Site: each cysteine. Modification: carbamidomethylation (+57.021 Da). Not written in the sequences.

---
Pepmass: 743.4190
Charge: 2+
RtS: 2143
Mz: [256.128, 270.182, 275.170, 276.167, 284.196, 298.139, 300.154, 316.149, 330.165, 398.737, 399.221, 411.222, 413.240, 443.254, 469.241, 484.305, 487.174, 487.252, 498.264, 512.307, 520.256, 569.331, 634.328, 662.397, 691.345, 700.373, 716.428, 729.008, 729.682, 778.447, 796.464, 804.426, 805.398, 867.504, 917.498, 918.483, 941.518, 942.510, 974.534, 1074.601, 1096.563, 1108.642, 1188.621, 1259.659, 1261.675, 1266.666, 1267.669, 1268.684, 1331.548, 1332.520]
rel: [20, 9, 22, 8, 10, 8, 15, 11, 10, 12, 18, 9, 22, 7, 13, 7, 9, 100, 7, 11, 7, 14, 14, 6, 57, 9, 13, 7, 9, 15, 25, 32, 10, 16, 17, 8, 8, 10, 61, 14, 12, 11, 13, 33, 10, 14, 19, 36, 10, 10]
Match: LLADVGLLGFPN(+0.98)AGK (very strong)
Elemental formula: C69H112N16O20
Mass error: -0.3 ppm
Explained intensity: 53%
Bond coverage: 10 of 14
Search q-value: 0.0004
Protein: GTPase Obg (obg, Q1DC95)
Position in protein: 158-172
Organism: Myxococcus xanthus
Order not shown by the fragments: P11-N12, A13-K15
Ion assignments: y_3+ +AGK (275.170) | y_5+ +PN(+0.98) (487.252) | y_6+ +F (634.328) | y_7+ +G (691.345) | y_8+ +L (804.426) | y_9+ +L (917.498) | y_10+ +G (974.534) | y_12+ +DV (1188.621) | y_13+ +A (1259.659) | b_4+ (413.240) | b_5+ +V (512.307) | b_6+ +G (569.331) | internal VGL (270.182) | internal GLL (284.196) | internal LAD (300.154) | internal LADV (399.221)

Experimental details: The sample analysed here came from Myxococcus xanthus DK 1622. Proteins were subjected to digestion with trypsin. Recorded with HCD fragmentation (instrument: Orbitrap Exploris 480).